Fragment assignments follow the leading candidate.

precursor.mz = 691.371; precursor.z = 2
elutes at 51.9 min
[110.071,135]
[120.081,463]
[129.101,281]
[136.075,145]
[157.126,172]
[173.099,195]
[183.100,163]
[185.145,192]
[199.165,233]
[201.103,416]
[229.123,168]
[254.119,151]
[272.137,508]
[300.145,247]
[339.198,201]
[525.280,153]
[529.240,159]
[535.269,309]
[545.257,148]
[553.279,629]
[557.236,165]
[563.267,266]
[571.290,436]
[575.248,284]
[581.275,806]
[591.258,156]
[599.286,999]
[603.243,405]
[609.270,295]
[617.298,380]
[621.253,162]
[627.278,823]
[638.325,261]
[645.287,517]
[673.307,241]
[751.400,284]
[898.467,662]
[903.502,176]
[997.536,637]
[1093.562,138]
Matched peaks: 638.325 [y5+], 751.400 [y6+ +I], 898.467 [y7+ +F], 997.536 [y8+ +V], 129.101 [y1-H2O+], 120.081 [Imm-F], 136.075 [Imm-Y]
Interpretation: EAAIVFINDYVK
Reliability: 80%
Alternatives: -
Precursor neutral mass: 1380.727 Da

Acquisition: Protein cleavage by trypsin.